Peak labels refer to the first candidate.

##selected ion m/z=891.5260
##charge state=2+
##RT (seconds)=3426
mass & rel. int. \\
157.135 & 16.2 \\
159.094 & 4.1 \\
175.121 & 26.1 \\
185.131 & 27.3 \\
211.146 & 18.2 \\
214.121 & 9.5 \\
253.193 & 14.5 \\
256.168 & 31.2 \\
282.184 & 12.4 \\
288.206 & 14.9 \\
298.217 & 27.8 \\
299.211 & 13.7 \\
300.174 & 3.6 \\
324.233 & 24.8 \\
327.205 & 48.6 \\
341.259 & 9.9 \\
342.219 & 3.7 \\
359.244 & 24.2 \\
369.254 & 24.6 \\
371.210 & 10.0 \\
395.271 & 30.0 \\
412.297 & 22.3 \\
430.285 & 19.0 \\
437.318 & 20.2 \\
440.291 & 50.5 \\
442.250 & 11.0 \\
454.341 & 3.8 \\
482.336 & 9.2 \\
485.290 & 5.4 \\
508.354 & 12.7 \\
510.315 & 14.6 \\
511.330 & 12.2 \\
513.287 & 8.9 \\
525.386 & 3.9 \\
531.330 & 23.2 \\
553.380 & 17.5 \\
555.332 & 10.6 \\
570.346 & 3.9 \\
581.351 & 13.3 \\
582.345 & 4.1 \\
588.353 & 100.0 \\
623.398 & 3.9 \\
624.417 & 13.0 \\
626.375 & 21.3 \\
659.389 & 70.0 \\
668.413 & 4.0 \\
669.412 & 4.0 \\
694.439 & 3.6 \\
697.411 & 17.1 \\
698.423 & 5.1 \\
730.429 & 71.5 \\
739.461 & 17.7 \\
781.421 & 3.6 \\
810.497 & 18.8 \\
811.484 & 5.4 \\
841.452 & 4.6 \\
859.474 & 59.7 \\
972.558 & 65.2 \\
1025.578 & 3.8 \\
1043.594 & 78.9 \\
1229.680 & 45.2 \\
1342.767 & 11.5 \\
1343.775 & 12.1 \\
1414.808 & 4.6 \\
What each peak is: 175.121 (y1 +R) | 288.206 (y2 +L) | 359.244 (y3 +A) | 430.285 (y4 +A) | 531.330 (y5 +T) | 588.353 (y6 +G) | 659.389 (y7 +A) | 730.429 (y8 +A) | 859.474 (y9 +E) | 972.558 (y10 +L) | 1043.594 (y11 +A) | 1229.680 (y12 +W) | 1342.767 (y13 +L) | 185.131 (b2 +AL) | 298.217 (b3 +L) | 369.254 (b4 +A) | 440.291 (b5 +A) | 553.380 (b6 +L) | 739.461 (b7 +W) | 810.497 (b8 +A) | 342.219 (y3-NH3) | 570.346 (y6-H2O) | 1025.578 (y11-H2O) | 157.135 (a2) | 341.259 (a4) | 412.297 (a5) | 525.386 (a6) | 256.168 (int(LAA)) | 300.174 (int(LW)) | 371.210 (int(ALW)) | 442.250 (int(AALW)) | 159.094 (immonium W) | 1343.775 (y13+i)
Proposed peptide: ALLAALWALEAAGTAALR [near certain]
Modified residues: none | Chemical formula: C82H136N22O22 | Mass error: +9.8 ppm | Explained intensity: 71% | Protein: Deoxyribonuclease-1-like 2 (DNASE1L2, Q92874)

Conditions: This one is from Homo sapiens. Proteins were cut into peptides with trypsin. For these spectra the fragmentation method was HCD.